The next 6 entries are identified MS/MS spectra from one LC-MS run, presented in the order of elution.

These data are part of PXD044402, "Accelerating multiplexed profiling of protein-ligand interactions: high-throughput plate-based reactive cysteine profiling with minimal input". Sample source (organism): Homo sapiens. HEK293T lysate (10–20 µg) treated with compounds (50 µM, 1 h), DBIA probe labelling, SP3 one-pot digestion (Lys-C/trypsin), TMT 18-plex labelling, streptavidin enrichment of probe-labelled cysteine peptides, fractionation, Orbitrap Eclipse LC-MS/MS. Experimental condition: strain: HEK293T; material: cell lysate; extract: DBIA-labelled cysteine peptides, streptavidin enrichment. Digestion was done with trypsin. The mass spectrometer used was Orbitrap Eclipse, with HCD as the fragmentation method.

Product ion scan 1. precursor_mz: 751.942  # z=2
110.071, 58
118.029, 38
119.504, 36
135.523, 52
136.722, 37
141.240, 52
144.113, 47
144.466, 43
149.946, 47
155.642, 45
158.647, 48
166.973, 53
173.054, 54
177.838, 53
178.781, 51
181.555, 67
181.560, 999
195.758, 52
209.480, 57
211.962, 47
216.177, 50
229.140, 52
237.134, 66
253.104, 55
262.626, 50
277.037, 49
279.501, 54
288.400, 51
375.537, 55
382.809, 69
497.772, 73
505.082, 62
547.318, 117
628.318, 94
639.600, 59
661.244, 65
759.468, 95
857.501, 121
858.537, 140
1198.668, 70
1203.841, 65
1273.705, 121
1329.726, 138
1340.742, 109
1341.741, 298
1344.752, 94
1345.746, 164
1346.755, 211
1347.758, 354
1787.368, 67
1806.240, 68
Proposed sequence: (+304.21)-NQVLVFVHSR
Confidence in the match: highly likely
Alternative assignments: nothing close
Intensity explained: 12%
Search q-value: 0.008
Explained peaks:
110.071 immonium H
547.318 b2
628.318 y5-NH3
759.468 b4
857.501 y7
858.537 b5

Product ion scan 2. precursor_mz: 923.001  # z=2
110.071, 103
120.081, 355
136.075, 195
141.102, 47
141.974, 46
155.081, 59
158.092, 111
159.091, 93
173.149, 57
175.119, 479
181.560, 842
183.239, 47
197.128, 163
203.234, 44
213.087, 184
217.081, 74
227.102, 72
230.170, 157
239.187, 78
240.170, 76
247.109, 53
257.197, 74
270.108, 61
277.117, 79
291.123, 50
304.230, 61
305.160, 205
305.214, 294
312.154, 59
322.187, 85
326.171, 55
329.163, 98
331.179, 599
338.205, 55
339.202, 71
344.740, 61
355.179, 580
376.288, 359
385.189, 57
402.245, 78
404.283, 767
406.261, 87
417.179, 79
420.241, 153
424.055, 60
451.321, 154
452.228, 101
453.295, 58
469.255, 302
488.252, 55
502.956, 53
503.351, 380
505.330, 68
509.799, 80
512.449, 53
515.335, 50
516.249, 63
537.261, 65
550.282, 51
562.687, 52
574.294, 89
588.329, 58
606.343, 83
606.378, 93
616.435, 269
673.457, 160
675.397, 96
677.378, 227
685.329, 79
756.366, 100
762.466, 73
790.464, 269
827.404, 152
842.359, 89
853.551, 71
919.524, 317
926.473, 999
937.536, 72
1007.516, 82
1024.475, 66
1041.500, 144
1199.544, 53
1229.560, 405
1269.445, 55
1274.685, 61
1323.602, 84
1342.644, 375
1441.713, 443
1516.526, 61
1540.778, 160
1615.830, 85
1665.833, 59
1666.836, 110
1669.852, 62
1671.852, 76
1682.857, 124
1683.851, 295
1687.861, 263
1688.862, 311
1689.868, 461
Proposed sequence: (+304.21)-VVIGMDVAASEFFR
Confidence in the match: almost certain
Alternative assignments: nothing close
Intensity explained: 44%
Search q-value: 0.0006
Explained peaks:
120.081 immonium F
158.092 y1-NH3
175.119 y1
217.081 internal SE
277.117 internal EF
305.160 y2-NH3
305.214 cleaved tag
322.187 y2
376.288 a1
404.283 b1
417.179 internal IGMD
452.228 y3-NH3
469.255 y3
503.351 b2
616.435 b3
673.457 b4
685.329 y5
756.366 y6
827.404 y7
919.524 b6
926.473 y8
1024.475 y9-NH3
1041.500 y9
1229.560 y11
1342.644 y12
1441.713 y13

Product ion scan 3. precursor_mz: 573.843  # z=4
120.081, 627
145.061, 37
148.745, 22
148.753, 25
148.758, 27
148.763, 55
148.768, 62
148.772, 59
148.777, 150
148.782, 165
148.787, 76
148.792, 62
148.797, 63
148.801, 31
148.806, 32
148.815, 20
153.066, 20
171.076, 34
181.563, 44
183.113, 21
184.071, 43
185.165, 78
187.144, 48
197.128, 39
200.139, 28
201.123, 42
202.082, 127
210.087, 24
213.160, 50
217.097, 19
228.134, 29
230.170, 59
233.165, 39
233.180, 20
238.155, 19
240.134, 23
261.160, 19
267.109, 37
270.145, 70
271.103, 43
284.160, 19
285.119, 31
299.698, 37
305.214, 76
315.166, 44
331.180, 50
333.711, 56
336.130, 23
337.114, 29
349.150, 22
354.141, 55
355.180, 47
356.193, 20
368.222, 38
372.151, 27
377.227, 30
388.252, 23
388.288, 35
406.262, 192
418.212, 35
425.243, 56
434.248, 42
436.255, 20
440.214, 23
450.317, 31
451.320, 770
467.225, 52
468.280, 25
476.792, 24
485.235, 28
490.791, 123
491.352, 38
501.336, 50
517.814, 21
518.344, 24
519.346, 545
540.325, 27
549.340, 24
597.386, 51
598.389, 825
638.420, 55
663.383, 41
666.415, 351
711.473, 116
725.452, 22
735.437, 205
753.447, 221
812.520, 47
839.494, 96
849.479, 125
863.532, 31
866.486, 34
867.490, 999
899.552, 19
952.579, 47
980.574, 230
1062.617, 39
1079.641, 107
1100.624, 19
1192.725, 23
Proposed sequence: (+304.21)-TLFSNIVLSGGSTLFK(+304.21)
Confidence in the match: almost certain
Alternative assignments: nothing close
Intensity explained: 72%
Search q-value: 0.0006
Explained peaks:
120.081 immonium F
145.061 internal SG
183.113 internal LS-H2O
184.071 internal SN-H2O
185.165 internal IV-CO
200.139 internal NI-CO
201.123 internal LS
202.082 internal SN
213.160 internal IV
228.134 internal NI
233.165 internal LF-CO
261.160 internal LF
299.698 y2^2+
305.214 cleaved tag
315.166 internal SNI
349.150 internal FSN
406.262 b1
451.320 y1
491.352 a2
501.336 b2-H2O
519.346 b2
598.389 y2
638.420 a3
666.415 b3
711.473 y3
725.452 a4
735.437 b4-H2O
753.447 b4
812.520 y4
839.494 a5
849.479 b5-H2O
867.490 b5
899.552 y5
952.579 a6
980.574 b6
1062.617 b7-NH3
1079.641 b7
1100.624 y8
1192.725 b8

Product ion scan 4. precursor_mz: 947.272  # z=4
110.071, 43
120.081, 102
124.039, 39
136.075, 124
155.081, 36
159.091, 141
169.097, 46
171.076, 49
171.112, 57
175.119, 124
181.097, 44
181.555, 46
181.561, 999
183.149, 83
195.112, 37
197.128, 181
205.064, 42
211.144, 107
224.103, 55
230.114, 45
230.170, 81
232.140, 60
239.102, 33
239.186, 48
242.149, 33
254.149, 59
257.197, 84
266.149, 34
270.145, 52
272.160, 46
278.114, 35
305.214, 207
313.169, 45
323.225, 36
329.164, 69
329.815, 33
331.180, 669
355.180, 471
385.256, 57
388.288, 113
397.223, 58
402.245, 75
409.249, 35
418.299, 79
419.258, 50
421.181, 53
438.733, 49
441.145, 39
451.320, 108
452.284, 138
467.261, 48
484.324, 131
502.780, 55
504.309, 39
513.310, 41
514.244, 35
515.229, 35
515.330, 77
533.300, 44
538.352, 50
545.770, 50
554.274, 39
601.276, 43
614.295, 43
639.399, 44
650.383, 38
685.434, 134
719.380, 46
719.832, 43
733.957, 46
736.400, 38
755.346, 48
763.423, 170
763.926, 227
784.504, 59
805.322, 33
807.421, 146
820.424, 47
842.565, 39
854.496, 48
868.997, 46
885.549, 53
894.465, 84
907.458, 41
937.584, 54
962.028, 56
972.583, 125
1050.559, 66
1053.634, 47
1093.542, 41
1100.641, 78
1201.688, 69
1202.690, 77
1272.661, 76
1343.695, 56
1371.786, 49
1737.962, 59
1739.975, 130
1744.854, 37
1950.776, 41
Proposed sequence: (+304.21)-NGGWTSWK(+304.21)PLWLC(+57.02)GYGLTQSTVGIIGLGR
Confidence in the match: almost certain
Alternative assignments: nothing close
Intensity explained: 25%
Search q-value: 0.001
Explained peaks:
136.075 immonium Y
159.091 immonium W
175.119 y1
232.140 y2
305.214 cleaved tag
402.245 y4
419.258 b1
515.330 y5
533.300 b3
685.434 y7
719.380 b4
763.423 b8^2+
763.926 b8^2+ M+1
784.504 y8
820.424 b5
885.549 y9
907.458 b6
972.583 y10
1093.542 b7
1100.641 y11
1201.688 y12
1202.690 y12 M+1
1371.786 y14

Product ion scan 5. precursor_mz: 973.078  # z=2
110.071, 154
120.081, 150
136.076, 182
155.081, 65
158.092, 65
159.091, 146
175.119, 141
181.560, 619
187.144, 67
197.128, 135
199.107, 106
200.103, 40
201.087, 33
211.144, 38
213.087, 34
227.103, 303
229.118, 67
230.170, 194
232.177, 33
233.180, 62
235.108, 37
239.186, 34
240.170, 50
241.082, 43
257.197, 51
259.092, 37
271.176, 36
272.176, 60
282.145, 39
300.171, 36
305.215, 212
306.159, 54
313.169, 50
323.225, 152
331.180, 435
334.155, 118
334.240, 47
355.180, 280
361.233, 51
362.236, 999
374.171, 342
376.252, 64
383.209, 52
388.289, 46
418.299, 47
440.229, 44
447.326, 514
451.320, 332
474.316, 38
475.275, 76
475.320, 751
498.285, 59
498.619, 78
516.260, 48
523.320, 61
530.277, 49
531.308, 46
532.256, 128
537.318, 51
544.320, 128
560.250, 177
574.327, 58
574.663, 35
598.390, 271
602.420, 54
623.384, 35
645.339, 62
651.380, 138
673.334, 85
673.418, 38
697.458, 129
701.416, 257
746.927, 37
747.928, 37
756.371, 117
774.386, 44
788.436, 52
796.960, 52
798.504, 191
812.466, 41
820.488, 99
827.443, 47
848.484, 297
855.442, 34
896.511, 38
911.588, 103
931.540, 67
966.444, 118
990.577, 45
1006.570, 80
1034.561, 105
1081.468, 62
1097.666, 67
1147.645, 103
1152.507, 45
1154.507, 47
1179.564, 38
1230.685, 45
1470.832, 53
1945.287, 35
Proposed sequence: (+304.21)-GIPEFWLTVFK(+304.21)
Confidence in the match: almost certain
Alternative assignments: nothing close
Intensity explained: 48%
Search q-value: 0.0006
Explained peaks:
120.081 immonium F
159.091 immonium W
305.215 cleaved tag
334.240 a1
362.236 b1
374.171 internal PEF
447.326 a2
451.320 y1
475.320 b2
560.250 internal PEFW
598.390 y2
673.334 internal PEFWL
673.418 a4
697.458 y3
701.416 b4
774.386 internal PEFWLT
798.504 y4
820.488 a5
848.484 b5
911.588 y5
1006.570 a6
1034.561 b6
1097.666 y6
1147.645 b7
1230.685 b8-H2O
1470.832 y9

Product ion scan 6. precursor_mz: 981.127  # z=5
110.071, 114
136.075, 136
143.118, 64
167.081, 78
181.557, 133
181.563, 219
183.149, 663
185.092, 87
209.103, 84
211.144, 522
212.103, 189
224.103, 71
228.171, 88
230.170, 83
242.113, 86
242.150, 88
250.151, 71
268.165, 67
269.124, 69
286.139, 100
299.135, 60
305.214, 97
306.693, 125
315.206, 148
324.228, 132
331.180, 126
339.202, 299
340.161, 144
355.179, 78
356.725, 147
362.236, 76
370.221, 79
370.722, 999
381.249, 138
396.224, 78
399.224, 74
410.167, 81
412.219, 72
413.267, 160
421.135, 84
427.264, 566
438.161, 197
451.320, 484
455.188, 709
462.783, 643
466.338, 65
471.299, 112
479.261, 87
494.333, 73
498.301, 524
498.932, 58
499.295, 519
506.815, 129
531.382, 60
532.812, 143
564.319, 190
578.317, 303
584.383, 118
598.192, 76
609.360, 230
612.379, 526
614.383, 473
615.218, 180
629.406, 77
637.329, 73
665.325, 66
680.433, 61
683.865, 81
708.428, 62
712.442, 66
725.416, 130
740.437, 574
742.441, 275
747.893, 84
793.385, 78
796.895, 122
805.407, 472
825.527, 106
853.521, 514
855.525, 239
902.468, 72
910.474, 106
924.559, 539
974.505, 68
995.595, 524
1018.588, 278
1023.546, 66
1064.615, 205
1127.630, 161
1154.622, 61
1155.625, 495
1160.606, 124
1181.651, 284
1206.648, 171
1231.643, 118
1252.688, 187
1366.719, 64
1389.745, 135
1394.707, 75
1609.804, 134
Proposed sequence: (+304.21)-GHLQIAAC(+57.02)PNQDPLQGTTGLIPLLGIDVWEHAYYLQYK(+304.21)
Confidence in the match: almost certain
Alternative assignments: nothing close
Intensity explained: 78%
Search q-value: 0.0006
Explained peaks:
110.071 immonium H
136.075 immonium Y
183.149 internal PL-CO
209.103 internal HA
211.144 internal PL
212.103 internal PN
242.150 internal LQ
250.151 b2^2+
286.139 internal GID
305.214 cleaved tag
306.693 b3^2+
324.228 internal LIP
339.202 internal PLQ
340.161 internal PNQ
362.236 b1
370.722 b4^2+
381.249 internal GLIP
396.224 internal PLQG
399.224 internal LGID
427.264 b5^2+
451.320 y1
455.188 internal PNQD
462.783 b6^2+
471.299 a2
494.333 internal PLLGI
498.301 b7^2+
499.295 b2
578.317 b8^2+
584.383 a3
609.360 internal PLLGID
612.379 b3
614.383 y2
665.325 internal PNQDPL
683.865 b10^2+
712.442 a4
725.416 y3-NH3
740.437 b4
742.441 y3
747.893 b11^2+
796.895 b12-NH3^2+
805.407 b12^2+
825.527 a5
853.521 b5
855.525 y4
902.468 y11^2+
910.474 b14^2+
924.559 b6
974.505 b15^2+
995.595 b7
1018.588 y5
1127.630 a8
1155.625 b8
1181.651 y6
1206.648 y17^2+
1252.688 b9
1366.719 b10
1389.745 y8
1609.804 b12